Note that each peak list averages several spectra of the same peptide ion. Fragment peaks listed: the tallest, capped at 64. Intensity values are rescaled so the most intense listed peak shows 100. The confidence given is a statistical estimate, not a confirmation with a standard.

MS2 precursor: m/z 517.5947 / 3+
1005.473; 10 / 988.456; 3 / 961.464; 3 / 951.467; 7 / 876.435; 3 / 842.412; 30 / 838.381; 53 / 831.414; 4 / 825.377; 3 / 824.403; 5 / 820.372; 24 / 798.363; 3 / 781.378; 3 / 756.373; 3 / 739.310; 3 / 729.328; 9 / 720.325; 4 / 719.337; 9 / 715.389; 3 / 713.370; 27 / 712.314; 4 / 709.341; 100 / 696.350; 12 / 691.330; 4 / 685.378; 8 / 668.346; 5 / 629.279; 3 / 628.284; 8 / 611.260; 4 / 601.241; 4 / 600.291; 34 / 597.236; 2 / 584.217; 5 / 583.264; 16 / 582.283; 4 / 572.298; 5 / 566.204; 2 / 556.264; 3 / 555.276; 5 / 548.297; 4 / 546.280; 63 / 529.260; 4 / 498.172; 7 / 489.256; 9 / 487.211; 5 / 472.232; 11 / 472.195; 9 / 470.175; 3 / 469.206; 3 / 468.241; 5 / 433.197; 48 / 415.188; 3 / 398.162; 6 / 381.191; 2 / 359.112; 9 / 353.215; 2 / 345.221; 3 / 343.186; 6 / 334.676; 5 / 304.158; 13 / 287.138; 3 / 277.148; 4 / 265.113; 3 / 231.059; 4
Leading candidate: LKDDQLEYLEER
Probability correct: 0.99
Modified residues: none
Formula: C67H107N17O25
Intensity explained: 78%
Order taken from the database: K2-D4, E11-R12
What each peak is:
1005.473; 10 (b8) / 988.456; 3 (b8-NH3) / 961.464; 3 (none) / 951.467; 7 (y7) / 876.435; 3 (none) / 842.412; 30 (b7) / 838.381; 53 (y6) / 831.414; 4 (none) / 825.377; 3 (none) / 824.403; 5 (b7-H2O) / 820.372; 24 (y6-H2O) / 798.363; 3 (none) / 781.378; 3 (none) / 756.373; 3 (none) / 739.310; 3 (none) / 729.328; 9 (none) / 720.325; 4 (none) / 719.337; 9 (y11²⁺) / 715.389; 3 (none) / 713.370; 27 (b6) / 712.314; 4 (none) / 709.341; 100 (y5) / 696.350; 12 (b6-NH3) / 691.330; 4 (y5-H2O) / 685.378; 8 (a6) / 668.346; 5 (none) / 629.279; 3 (none) / 628.284; 8 (none) / 611.260; 4 (none) / 601.241; 4 (none) / 600.291; 34 (b5) / 597.236; 2 (none) / 584.217; 5 (none) / 583.264; 16 (b5-NH3) / 582.283; 4 (b5-H2O) / 572.298; 5 (a5) / 566.204; 2 (none) / 556.264; 3 (none) / 555.276; 5 (none) / 548.297; 4 (none) / 546.280; 63 (y4) / 529.260; 4 (none) / 498.172; 7 (none) / 489.256; 9 (none) / 487.211; 5 (KDDQ internal) / 472.232; 11 (b4) / 472.195; 9 (DDQL internal) / 470.175; 3 (none) / 469.206; 3 (none) / 468.241; 5 (none) / 433.197; 48 (y3) / 415.188; 3 (y3-H2O) / 398.162; 6 (none) / 381.191; 2 (none) / 359.112; 9 (DDQ internal) / 353.215; 2 (none) / 345.221; 3 (none) / 343.186; 6 (none) / 334.676; 5 (none) / 304.158; 13 (y2) / 287.138; 3 (none) / 277.148; 4 (YL internal) / 265.113; 3 (none) / 231.059; 4 (DD internal)

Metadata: Source species: Zea mays. The data were collected using CID fragmentation.